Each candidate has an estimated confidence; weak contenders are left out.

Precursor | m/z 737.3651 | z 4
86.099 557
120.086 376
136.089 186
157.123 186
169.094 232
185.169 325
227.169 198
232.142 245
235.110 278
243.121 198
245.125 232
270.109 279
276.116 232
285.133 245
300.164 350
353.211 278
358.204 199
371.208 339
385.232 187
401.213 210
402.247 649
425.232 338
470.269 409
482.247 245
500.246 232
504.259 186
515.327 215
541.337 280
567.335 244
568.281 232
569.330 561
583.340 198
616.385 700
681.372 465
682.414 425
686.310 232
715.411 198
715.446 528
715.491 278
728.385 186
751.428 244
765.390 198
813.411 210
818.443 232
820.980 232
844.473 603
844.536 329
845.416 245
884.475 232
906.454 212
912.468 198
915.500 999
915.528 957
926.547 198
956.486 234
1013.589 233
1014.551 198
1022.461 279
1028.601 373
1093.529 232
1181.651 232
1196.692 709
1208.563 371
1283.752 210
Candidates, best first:
1. HFPSVIFAGVDSPGDVLDHTYQELFR | 0.90
Modified residues: none; Precursor error: -1.2 ppm; Intensity explained: 15%; Backbone bonds with an ion: 9 of 25; Organism: Homo sapiens; Observed mass: 2945.431 Da; Stretches of unproven order: H1-F2, P3-S4, F7-G9, V10-S12, P13-V16, H19-R26
Annotated peaks: 86.099 is imm(L/I); 235.110 is b4 2+; 285.133 is b2; 568.281 is b5; 681.372 is b6; 813.411 is b16 2+; 845.416 is y14 2+; 956.486 is b9; 1093.529 is y8; 1208.563 is y9

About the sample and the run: Source organism: Homo sapiens. Conditions of this sample: material: induced pluripotent stem cells; strain: 32R1-P32. Proteins were subjected to digestion with trypsin. Which instrument? TripleTOF 5600.